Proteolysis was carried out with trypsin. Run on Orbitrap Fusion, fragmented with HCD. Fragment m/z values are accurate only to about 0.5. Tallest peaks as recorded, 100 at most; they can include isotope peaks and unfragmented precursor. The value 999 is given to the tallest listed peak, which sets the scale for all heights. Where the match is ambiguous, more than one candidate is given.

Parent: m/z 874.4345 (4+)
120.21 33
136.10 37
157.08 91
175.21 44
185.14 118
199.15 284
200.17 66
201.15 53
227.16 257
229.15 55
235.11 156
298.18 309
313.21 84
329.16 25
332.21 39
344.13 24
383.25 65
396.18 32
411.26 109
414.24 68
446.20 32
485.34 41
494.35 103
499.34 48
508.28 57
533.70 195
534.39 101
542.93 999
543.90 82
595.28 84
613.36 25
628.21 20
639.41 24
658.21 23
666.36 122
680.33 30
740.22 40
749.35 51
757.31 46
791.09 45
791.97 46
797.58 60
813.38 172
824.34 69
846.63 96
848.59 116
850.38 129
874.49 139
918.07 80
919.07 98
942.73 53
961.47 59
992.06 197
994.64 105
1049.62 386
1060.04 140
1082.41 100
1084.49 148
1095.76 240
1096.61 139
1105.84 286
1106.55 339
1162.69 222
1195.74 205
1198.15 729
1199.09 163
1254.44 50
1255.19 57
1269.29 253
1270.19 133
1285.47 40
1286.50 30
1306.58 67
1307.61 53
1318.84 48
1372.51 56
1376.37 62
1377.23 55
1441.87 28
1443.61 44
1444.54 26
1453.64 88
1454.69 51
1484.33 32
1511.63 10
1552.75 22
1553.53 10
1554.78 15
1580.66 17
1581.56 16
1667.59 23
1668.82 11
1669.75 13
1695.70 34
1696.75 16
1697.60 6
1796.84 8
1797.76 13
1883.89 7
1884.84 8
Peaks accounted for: 120.21 [imm F] | 136.10 [imm Y] | 157.08 [a2 or y1-H2O] | 175.21 [y1] | 185.14 [b2] | 313.21 [b3] | 396.18 [b4-H2O] | 414.24 [b4] | 494.35 [y8++] | 542.93 [y9++] | 749.35 [y6] | 797.58 [y21+++] | 846.63 [y22+++] | 850.38 [y7] | 994.64 [y17++] | 1060.04 [y18++] | 1084.49 [y9] | 1095.76 [y19++] | 1195.74 [y21++] | 1254.44 [b23++] | 1269.29 [y22++] | 1318.84 [y23++] | 1484.33 [y26++]
Candidates, best first:
#1 LAQTNSEDVFSLAMTAFAREIDPHTNYLSPR [very strong]
Mods: none
Molecular formula: C153H236N42O50S
Monoisotopic mass: 3493.6936 Da
Precursor error: +4.4 ppm
Explained intensity: 32%
Backbone bonds with an ion: 15 of 30
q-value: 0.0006
Stretches of unproven order: L1-A2, S6-D8, S11-L12, T15-D22, N26-P30